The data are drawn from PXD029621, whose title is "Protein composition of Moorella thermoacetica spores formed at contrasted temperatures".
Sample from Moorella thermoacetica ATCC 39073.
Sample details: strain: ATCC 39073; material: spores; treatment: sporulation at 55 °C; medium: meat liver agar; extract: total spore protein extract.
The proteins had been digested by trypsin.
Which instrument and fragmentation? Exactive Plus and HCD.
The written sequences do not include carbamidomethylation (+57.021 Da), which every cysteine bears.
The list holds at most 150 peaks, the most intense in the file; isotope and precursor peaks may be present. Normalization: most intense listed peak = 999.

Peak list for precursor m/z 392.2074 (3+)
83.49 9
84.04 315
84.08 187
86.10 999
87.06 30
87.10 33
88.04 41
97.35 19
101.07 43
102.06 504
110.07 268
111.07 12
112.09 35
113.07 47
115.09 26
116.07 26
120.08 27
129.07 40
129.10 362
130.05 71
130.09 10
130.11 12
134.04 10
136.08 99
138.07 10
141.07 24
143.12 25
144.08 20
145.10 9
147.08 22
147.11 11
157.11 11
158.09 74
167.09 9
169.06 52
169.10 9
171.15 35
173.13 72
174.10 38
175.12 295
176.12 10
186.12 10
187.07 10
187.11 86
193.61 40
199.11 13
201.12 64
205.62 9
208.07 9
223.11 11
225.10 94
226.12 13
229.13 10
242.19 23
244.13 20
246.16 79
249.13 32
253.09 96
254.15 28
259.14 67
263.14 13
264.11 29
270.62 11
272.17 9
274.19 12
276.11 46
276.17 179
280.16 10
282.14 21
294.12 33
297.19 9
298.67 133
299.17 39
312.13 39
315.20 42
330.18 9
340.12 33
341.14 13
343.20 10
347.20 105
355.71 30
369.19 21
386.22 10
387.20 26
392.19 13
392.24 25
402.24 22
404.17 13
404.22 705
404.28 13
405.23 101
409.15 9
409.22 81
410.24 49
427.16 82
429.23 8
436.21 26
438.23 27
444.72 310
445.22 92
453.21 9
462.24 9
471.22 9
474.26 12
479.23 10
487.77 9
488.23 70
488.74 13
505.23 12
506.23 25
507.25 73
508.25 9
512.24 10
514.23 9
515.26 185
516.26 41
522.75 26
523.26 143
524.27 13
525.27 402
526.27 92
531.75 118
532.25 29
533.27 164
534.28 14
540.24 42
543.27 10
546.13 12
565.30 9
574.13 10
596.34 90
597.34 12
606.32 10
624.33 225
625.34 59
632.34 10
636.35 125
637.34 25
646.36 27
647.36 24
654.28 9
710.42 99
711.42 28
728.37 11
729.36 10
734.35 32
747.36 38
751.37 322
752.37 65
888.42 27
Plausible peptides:
* EGLKDVEGATR, probability 99%
Mods: none; Calculated monoisotopic mass: 1173.5990 Da; Share of listed intensity explained: 54%; Backbone bonds with an ion: 9 of 10; Neutral mass: 1173.600 Da; Stretches of unproven order: E1-G2
Annotated peaks: 84.04 imm E-H2O, 84.08 imm K-NH3, 86.10 imm L/I, 87.10 imm L/I isotope, 88.04 imm D, 101.07 int GA-CO, 102.06 a1, 112.09 imm R-NH3, 129.07 int GA, 157.11 y1-H2O, 158.09 y1-NH3, 169.06 b2-H2O, 174.10 y3 2+, 175.12 y1, 176.12 y1 isotope, 187.07 b2, 193.61 y4-H2O 2+, 205.62 b4-H2O 2+, 242.19 int LK, 244.13 int KD, 259.14 y2-NH3, 263.14 b5-H2O 2+, 276.17 y2, 282.14 b3-H2O, 330.18 y3-NH3, 343.20 int KDV, 347.20 y3, 386.22 y4-H2O, 387.20 y4-NH3, 404.22 y4, 405.23 y4 isotope, 410.24 b4-H2O, 429.23 y8-H2O 2+, 438.23 y8 2+, 515.26 y5-H2O, 516.26 y5-H2O isotope, 525.27 b5-H2O, 526.27 b5-H2O isotope, 533.27 y5, 543.27 b5, 624.33 b6-H2O, 625.34 b6-H2O isotope, 632.34 y6, 747.36 y7
Looks chimeric with: LSSHDINYAR (3+, m/z 392.53): 201.12 b2, 246.16 y2, 409.22 y3, 523.26 y4, 540.24 b5, 636.35 y5, 751.37 y6